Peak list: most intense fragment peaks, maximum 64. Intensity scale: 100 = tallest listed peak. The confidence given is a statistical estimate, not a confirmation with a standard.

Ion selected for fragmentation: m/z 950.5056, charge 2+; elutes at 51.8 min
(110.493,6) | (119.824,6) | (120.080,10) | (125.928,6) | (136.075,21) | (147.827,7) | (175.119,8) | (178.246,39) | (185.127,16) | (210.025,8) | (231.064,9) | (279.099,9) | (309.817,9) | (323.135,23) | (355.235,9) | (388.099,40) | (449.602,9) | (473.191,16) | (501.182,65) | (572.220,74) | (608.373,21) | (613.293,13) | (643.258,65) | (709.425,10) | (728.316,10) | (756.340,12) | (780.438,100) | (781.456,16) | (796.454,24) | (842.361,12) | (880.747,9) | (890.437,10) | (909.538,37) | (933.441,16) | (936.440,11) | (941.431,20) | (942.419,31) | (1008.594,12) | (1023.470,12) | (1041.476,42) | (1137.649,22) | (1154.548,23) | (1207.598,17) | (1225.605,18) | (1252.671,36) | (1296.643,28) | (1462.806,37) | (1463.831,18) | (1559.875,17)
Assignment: EPNPPIDEVISTPGVVAR(+10) - high, 99%
Mass error: -0.6 ppm
Matched intensity: 33%
Bond coverage: 11 of 17
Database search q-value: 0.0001
From protein: Importin subunit alpha-5 (KPNA1, P52294)
Organism: Homo sapiens
Measured neutral mass: 1898.997 Da
Order taken from the database: E1-N3, P5-I6, P13-V15, V16-A17
Interpreted peaks:
185.13  y_1
323.14  b_3-H2O
355.24  y_3
608.37  y_6
709.43  y_7
780.44  y_15^2
796.45  y_8
909.54  y_9
1008.59  y_10
1137.65  y_11
1252.67  y_12
1462.81  y_14
1559.88  y_15

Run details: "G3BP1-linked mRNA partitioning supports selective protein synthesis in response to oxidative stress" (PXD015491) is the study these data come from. This one is from Homo sapiens. The study asks how the stress granule nucleator G3BP1 partitions mRNAs and proteins under arsenite-induced oxidative stress in prostate cancer PC-3 cells. For proteomics, APEX proximity labelling compared heavy SILAC cells expressing APEX-G3BP1 with light SILAC cells expressing empty APEX vector, with or without arsenite. Biotinylated proteins were pulled down with streptavidin and the light and heavy samples were mixed per run. The sample: strain: PC-3; material: cells; extract: streptavidin pull-down of APEX-biotinylated proteins; silac mix: light empty-vector APEX control and heavy APEX-G3BP1. Proteolysis: trypsin. The instrument was Orbitrap Fusion Lumos, and the fragmentation method was HCD.